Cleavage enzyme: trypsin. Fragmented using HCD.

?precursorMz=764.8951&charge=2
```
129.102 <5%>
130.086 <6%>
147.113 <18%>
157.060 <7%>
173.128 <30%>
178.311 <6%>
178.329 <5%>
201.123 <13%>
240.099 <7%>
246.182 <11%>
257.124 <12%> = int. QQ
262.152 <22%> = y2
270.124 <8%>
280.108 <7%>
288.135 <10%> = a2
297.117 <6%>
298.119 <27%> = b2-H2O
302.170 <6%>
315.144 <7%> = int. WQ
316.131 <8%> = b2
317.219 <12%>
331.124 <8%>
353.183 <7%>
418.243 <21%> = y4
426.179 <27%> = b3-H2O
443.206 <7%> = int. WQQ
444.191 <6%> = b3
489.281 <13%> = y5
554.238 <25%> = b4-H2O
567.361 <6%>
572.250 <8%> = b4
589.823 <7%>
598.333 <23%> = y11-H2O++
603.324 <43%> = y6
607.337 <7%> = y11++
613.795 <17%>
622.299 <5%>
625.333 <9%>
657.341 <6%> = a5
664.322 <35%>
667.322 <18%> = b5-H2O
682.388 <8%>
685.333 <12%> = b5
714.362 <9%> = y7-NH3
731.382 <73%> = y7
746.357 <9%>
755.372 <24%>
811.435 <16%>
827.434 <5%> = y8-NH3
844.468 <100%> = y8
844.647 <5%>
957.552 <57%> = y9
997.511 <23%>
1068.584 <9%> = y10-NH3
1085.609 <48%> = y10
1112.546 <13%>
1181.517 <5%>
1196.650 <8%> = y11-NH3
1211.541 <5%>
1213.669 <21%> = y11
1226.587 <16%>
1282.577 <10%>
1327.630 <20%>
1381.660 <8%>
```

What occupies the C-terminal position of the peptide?
Arginine, i.e. R.

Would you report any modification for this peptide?
None to report.

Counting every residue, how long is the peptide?
Peptide length = 13 residues.

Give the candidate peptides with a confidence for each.
* EWQQLLQNAGVSR (99%)

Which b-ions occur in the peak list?
b2, b3, b4 and b5.

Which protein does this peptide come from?
non-specific serine/threonine protein kinase (FGENESH: predicted gene_1.793, A0A0K3C8I6, Rhodotorula toruloides), residues 523 to 535; the same sequence is also encoded elsewhere (other genes: 2).

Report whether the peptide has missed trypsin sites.
No site was missed.

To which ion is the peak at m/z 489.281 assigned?
Ion: y5. m/z: 489.281. Corresponds to the last 5 residues (AGVSR), charge 1+.